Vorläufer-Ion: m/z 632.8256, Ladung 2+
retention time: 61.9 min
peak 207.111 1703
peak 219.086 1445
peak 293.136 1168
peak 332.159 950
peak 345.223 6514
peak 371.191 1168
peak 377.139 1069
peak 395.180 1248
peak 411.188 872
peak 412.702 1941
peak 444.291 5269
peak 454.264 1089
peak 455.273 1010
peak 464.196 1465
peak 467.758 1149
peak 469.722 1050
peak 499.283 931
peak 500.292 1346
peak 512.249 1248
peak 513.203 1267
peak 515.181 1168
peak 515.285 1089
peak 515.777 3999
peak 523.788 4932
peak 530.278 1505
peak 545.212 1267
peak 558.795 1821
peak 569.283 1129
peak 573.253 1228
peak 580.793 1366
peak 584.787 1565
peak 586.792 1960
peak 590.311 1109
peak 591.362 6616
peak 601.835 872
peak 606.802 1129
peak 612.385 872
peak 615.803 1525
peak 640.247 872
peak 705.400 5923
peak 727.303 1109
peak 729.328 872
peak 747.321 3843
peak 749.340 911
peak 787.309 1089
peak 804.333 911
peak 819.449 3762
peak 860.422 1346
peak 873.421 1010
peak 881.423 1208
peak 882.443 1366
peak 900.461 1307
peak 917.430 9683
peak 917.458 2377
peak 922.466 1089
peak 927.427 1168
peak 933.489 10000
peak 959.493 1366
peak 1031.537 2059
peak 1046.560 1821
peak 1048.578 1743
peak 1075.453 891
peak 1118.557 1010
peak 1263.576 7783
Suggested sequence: SMLNNNFVGLR, probability 99%
Mods: none; Molecular formula: C54H89N17O16S; Theoretical neutral mass: 1263.6394 Da; Intensity explained: 36%; Bonds covered: 7 of 10; Neutral mass: 1263.637 Da; Termini: one end was not made by the enzyme; Residues whose order the peaks leave open: S1-M2, G9-R11
Ions assigned: 332.159 [b3]; 345.223 [y3]; 444.291 [y4]; 515.285 [y9-NH3^2]; 523.788 [y9^2]; 580.793 [y10-NH3^2]; 591.362 [y5]; 705.400 [y6]; 804.333 [b7-NH3]; 819.449 [y7]; 933.489 [y8]; 1046.560 [y9]

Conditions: Organism: Flavobacterium johnsoniae. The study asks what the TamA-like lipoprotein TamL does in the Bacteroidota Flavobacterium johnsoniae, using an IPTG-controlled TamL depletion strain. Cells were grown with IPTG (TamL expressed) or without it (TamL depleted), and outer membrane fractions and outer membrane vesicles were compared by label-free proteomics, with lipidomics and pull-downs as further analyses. Conditions of this sample: medium: CYE medium. Digestion of the proteins employed trypsin. Spectra from timsTOF Pro.